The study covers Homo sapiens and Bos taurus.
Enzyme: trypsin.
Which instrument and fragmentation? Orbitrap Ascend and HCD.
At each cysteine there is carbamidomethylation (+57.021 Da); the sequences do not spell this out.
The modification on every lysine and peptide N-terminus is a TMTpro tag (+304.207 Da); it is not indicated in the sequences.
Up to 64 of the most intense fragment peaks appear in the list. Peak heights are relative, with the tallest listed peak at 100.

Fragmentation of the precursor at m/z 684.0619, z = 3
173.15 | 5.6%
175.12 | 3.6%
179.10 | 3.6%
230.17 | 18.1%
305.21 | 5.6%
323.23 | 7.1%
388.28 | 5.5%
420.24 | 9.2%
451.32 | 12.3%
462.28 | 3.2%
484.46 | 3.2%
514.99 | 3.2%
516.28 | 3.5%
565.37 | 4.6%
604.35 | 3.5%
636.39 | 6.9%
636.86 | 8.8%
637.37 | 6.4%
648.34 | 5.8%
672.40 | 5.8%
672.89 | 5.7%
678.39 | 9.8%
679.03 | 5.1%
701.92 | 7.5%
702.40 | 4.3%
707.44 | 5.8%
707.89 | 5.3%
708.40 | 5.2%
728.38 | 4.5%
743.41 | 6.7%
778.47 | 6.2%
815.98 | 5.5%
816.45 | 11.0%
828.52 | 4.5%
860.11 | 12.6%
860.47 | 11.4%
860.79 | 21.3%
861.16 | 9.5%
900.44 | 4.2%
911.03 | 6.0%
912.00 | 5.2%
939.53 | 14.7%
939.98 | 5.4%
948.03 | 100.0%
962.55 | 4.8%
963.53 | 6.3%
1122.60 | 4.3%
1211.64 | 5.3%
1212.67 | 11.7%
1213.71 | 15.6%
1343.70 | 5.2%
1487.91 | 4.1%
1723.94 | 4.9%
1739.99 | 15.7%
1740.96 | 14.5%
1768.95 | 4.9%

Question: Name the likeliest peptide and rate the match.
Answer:
1. DLDRIAGQVAAANK	99%

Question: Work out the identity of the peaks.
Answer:
420.24	b1
451.32	y1
565.37	y2
636.39	y3
636.86	b9^2
648.34	b3
678.39	precursor-NH3^3
701.92	y11^2
707.44	y4
707.89	b11^2
743.41	b12^2
778.47	y5
815.98	y13^2

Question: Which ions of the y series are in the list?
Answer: y1, y2, y3, y4, y5, y11 and y13.

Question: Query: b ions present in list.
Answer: b1, b3, b9, b11 and b12.